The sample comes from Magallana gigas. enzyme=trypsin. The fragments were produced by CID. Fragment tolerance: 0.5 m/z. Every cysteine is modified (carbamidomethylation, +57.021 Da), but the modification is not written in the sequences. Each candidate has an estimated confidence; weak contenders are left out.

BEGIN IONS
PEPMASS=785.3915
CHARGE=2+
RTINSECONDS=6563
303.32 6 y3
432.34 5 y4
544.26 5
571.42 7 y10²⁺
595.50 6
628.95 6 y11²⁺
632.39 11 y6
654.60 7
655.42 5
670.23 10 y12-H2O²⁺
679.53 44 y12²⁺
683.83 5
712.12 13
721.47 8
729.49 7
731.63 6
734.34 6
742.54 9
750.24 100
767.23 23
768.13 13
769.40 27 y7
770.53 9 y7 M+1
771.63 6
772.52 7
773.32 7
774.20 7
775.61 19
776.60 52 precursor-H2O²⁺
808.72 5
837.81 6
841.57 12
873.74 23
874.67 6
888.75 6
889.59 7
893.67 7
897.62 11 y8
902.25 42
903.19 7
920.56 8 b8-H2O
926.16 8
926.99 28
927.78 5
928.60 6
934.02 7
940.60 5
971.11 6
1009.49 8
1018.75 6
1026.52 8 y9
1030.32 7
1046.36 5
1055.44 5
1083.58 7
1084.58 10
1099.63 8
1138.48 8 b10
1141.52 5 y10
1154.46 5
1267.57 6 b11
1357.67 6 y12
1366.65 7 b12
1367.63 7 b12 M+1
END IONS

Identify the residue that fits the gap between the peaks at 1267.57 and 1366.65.
A gap of 99.08 fits valine (V), residue mass 99.07.

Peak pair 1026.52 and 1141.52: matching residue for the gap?
With a residue mass of 115.03, aspartate (D) matches the gap of 115.00.

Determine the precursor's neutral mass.
1568.768 Da, i.e. (m/z − 1.00728) × 2.

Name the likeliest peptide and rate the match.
{"LVTDDEKHAEEVGK": "99%"}

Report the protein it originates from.
Calreticulin (A0A8W8KPL5), residues 359 to 372 (shared; other genes: 4).